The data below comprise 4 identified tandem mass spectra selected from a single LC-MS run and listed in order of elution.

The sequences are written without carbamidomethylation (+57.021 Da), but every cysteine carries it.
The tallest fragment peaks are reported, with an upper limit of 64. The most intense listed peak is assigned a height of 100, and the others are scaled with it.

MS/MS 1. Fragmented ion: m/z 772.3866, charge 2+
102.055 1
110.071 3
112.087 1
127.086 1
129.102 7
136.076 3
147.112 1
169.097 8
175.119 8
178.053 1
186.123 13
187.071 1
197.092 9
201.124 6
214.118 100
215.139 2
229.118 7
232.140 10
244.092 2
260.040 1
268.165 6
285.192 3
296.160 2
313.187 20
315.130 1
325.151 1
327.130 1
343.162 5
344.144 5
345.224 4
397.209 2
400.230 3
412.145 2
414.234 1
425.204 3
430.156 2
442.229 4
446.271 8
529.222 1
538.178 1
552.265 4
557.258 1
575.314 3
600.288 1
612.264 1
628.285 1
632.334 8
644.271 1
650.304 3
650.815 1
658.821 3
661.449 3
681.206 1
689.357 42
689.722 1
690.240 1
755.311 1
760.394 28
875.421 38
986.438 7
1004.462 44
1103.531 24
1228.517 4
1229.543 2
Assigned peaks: y1 +R = 175.119, y2 +G = 232.140, y3 +L = 345.224, y4 +T = 446.271, y5 +E = 575.314, y6 +G = 632.334, y7 +G = 689.357, y8 +A = 760.394, y9 +D = 875.421, y10 +E = 1004.462, y11 +V = 1103.531, y11(2+) = 552.265, y13(2+) +VN = 658.821, int. VN-CO = 186.123, int. DA = 187.071, int. VE-CO = 201.124, int. VN = 214.118, int. TL = 215.139, int. VE = 229.118, int. DAG = 244.092, int. VNV = 313.187, int. AGGE = 315.130, int. NVE-H2O = 325.151, int. NVE = 343.162, int. VED = 344.144, int. VNVE = 442.229, imm. E = 102.055, imm. R-NH3 = 112.087
Candidate peptides:
* (ac)-GKVNVEDAGGETLGR [0.95]
Mass error: -3.3 ppm; Explained intensity: 81%; Observed mass: 1542.759 Da; Order not shown by the fragments: G1-K2, V3-N4

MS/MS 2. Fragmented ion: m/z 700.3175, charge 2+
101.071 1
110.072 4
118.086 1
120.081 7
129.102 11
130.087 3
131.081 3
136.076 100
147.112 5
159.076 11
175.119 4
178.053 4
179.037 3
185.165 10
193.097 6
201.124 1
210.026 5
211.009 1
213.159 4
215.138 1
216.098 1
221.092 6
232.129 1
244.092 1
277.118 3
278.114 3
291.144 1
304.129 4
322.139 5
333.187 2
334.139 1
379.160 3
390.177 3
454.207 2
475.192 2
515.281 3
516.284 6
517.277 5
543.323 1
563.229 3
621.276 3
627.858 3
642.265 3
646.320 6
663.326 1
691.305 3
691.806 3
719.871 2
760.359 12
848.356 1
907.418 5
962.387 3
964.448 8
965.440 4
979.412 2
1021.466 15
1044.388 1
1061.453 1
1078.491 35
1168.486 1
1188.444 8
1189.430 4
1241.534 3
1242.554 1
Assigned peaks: y1 +V = 118.086, y2 +N = 232.129, y4 +RE = 517.277, y5 +E = 646.320, y6 +N = 760.359, y7 +F = 907.418, y8 +G = 964.448, y9 +G = 1021.466, y10 +G = 1078.491, y11(2+) +Y = 621.276, b2 +TG = 159.076, b3 +Y = 322.139, b4 +G = 379.160, b11 = 1168.486, y10-NH3 = 1061.453, b3-H2O = 304.129, b6-H2O = 475.192, a2 = 131.081, p-H2O(2+) = 691.305, p-NH3(2+) = 691.806, int. GY-CO = 193.097, int. NE-CO = 216.098, int. GY = 221.092, int. NE = 244.092, int. GYG = 278.114, imm. F = 120.081, imm. Y = 136.076
Candidate peptides:
* TGYGGGFNERENV [0.99]
Mass error: +2.9 ppm; Explained intensity: 68%; Observed mass: 1398.620 Da; Order not shown by the fragments: T1-G2, R10-E11

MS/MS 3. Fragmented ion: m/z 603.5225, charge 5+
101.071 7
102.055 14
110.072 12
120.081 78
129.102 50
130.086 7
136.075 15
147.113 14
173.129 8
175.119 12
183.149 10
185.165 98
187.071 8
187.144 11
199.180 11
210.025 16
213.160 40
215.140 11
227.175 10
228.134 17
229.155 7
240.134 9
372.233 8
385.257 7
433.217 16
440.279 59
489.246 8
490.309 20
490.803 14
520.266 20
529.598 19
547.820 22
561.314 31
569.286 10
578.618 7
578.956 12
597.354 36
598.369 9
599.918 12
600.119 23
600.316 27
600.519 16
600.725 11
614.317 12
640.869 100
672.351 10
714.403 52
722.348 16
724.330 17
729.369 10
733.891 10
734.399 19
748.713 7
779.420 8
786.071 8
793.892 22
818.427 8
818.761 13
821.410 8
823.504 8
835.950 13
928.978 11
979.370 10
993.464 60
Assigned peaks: y2 +PI = 229.155, y3 +R = 385.257, y7 = 823.504, y8(2+) +R = 490.309, y9(2+) +D = 547.820, y10(2+) +V = 597.354, y11(2+) +S = 640.869, y12(2+) +F = 714.403, y15(2+) +GGE = 835.950, y17(2+) +GE = 928.978, y21(3+) = 786.071, y22(3+) +P = 818.427, b3 +RFE = 433.217, b4 +K = 561.314, b11(2+) = 672.351, b13(2+) +GG = 729.369, b14(2+) +E = 793.892, b14(3+) = 529.598, b15(3+) +F = 578.618, p-H2O(5+) = 599.918, p-NH3(5+) = 600.119, int. GE = 187.071, int. II-CO = 199.180, int. II = 227.175, imm. E = 102.055, imm. F = 120.081, b15(3+) M+1 = 578.956, p-NH3(5+) M+1 = 600.316, p-NH3(5+) M+2 = 600.519, p-NH3(5+) M+3 = 600.725, y22(3+) M+1 = 818.761
Candidate peptides:
* RFEKPLEEKGEGGEFSVDRPIIDRPI [0.99]
Mass error: +3.1 ppm; Explained intensity: 51%; Observed mass: 3012.576 Da; Order not shown by the fragments: R1-E3, L6-K9, G10-E11, P20-D23, P25-I26

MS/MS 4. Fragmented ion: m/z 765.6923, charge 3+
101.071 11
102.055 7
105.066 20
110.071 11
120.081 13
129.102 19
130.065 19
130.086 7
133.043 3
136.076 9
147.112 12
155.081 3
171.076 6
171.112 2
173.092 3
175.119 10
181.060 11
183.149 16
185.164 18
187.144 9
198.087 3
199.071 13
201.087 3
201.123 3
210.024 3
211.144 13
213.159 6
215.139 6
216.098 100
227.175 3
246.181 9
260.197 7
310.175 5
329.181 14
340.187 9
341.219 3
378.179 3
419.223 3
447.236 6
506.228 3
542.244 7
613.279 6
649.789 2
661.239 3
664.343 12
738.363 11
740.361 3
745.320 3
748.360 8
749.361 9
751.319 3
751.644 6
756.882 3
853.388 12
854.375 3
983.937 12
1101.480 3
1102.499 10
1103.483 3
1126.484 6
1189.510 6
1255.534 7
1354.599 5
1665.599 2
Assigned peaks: y1 +K = 147.112, y2 +Y = 310.175, y3 +H = 447.236, y5 +YQ = 738.363, y6 +N(deam) = 853.388, y8 +CL = 1126.484, y9 +E = 1255.534, y10 +V = 1354.599, y16(2+) = 983.937, b2 +SQ = 216.098, b3 +L = 329.181, y1-H2O = 129.102, y1-NH3 = 130.086, b2-H2O = 198.087, b2-NH3 = 199.071, int. AV = 171.112, int. LP-CO = 183.149, int. LP = 211.144, int. PLE = 340.187, int. PLESD = 542.244, int. PLESDA = 613.279, imm. Q = 101.071, imm. E = 102.055, imm. H = 110.071, imm. C(cam) = 133.043, imm. Y = 136.076
Candidate peptides:
* SQLPLESDAVECLN(deam)YQHYK [0.95]
* SQLPLESDAVECLNYQ(deam)HYK [0.05]
The peaks do not settle the modification site.
Mass error: +1.1 ppm; Explained intensity: 57%; Observed mass: 2294.055 Da; Order not shown by the fragments: S1-Q2, P4-A9, C12-L13, Y15-Q16

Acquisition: Species of origin: Homo sapiens. Recorded for this sample: strain: primary erythroid progenitor (CFU-E) cells; material: whole cell lysate; clinical group: healthy donor; treatment: unstimulated, growth factor deprived; method: label-free LC-MS/MS, Q Exactive. Fragmentation by HCD.